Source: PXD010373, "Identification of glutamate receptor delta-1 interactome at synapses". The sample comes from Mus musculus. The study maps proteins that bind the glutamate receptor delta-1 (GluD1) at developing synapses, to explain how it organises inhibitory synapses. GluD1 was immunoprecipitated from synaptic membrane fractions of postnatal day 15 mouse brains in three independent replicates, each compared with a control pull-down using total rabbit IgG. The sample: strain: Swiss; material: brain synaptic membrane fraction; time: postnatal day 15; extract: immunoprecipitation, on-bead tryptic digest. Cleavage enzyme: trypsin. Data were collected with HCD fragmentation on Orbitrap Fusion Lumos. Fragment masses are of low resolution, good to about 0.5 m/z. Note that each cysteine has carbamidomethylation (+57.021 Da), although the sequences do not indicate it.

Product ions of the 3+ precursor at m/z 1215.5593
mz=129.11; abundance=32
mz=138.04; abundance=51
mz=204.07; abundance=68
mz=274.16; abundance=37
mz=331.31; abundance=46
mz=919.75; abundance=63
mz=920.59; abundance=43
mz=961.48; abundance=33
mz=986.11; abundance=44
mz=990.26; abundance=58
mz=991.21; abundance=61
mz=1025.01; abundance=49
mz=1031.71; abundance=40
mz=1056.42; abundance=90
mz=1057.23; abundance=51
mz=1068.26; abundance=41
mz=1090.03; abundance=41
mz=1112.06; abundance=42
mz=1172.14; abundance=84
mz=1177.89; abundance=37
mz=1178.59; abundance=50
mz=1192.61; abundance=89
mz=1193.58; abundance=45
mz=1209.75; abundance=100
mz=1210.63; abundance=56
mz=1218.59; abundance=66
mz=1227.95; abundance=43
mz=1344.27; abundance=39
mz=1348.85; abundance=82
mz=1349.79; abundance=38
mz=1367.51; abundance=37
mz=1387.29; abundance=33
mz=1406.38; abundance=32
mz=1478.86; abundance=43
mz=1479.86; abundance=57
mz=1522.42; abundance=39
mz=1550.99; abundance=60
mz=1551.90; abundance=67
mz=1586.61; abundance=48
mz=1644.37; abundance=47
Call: TTGVDAGSEMGSTDILEKETTESLSN(deam)GTNSNVEAAK
Estimated confidence: 75%
Alternatives: TTGVDAGSEMGSTDILEKETTESLSNGTNSN(deam)VEAAK (confidence 5%); TTGVDAGSEMGSTDILEKETTESLSNGTN(deam)SNVEAAK (confidence 5%)
Taxon: Mus musculus
Fragment annotation under the best match: y(10) = 990.26, y(12) = 1192.61, y(19)^2+ = 991.21, y(21)^2+ = 1112.06, y(26)^2+ = 1348.85, y(28)^2+ = 1478.86, y(29)^2+ = 1522.42, y(30)^2+ = 1550.99, y(31)^2+ = 1586.61, b(19)^2+ = 961.48, y(1)-18 = 129.11, precursor-18^3+ = 1209.75, y(12) isotope = 1193.58